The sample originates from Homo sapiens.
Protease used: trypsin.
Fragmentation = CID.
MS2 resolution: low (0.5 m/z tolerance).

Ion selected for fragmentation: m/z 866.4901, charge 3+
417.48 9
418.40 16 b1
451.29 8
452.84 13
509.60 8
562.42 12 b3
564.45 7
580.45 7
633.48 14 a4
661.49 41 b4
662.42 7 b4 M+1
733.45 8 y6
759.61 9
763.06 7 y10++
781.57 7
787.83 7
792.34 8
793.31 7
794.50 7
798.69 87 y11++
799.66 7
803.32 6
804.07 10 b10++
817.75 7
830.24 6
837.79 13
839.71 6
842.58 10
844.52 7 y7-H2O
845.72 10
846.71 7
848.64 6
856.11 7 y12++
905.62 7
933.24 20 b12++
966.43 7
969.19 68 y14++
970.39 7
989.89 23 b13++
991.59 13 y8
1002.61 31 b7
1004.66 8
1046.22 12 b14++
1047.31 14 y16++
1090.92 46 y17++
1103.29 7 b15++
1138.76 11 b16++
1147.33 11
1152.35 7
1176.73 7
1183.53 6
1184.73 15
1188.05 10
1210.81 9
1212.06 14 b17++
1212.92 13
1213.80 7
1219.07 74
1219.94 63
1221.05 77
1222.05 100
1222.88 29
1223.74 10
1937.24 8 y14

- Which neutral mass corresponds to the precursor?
  M = (m/z − 1.00728) × 3 = 2596.448 Da.

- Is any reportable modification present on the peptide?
  Reportable modification: yes; a TMTpro tag on the N-terminus and a TMTpro tag on K10.

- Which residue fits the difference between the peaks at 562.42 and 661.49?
  The difference is 99.07, which corresponds to valine (V), residue mass 99.07.

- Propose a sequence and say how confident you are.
  (tmtpro)-LSGVPEDATK(tmtpro)EEILNAFR
ID confidence: 0.99
Other candidates: n/a

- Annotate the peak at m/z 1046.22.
  m/z 1046.22 is identified as b14++, representing the first 14 residues (LSGVPEDATKEEIL), charge 2+.

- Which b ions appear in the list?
  b1, b3, b4, b7, b10, b12, b13, b14, b15, b16 and b17.

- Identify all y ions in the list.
  y6, y8, y10, y11, y12, y14, y16 and y17.